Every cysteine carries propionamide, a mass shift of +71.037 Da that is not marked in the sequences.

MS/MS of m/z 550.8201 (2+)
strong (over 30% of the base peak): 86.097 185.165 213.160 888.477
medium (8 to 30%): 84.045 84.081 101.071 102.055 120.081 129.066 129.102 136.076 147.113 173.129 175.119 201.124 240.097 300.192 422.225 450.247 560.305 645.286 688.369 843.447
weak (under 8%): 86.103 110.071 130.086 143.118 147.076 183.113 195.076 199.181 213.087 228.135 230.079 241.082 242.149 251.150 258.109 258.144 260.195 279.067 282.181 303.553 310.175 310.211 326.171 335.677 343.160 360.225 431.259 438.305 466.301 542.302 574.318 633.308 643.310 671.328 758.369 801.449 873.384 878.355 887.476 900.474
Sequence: VISLQEANVK, probability 0.99
Formula: C48H85N13O16
Precursor error: +1.7 ppm
Share of listed intensity explained: 68%
Bonds covered: 7 of 9
Protein: Mitochondrial import receptor subunit TOM70 (TOMM70, Q08E34)
Protein positions: 356-365
Taxon: Bos taurus
Observed mass: 1099.626 Da
Order taken from the database: V1-I2, N8-V9
Interpreted peaks:
mz,ion
147.11,y1+
360.23,y3+
431.26,y4+
560.31,y5+
688.37,y6+
801.45,y7+
888.48,y8+
213.16,b2+
300.19,b3+
129.10,y1-H2O+
130.09,y1-NH3+
335.68,y6-H2O++
282.18,b3-H2O+
185.17,a2+
542.30,parent-NH3++
173.13,internal IS-CO
183.11,internal IS-H2O
201.12,internal IS
240.10,internal QE-H2O
242.15,internal LQ
258.11,internal QE
84.05,Imm-E-H2O
84.08,Imm-K-NH3
86.10,Imm-L/I
101.07,Imm-Q
102.06,Imm-E

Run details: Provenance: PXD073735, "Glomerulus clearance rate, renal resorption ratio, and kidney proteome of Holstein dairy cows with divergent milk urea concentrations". Sample: Bos taurus. Sample conditions: strain: German Holstein; material: kidney cortex and medulla; medium: total mixed ration, 15% crude protein. The protein sample was treated with trypsin for digestion. The measurements were made on Q Exactive HF.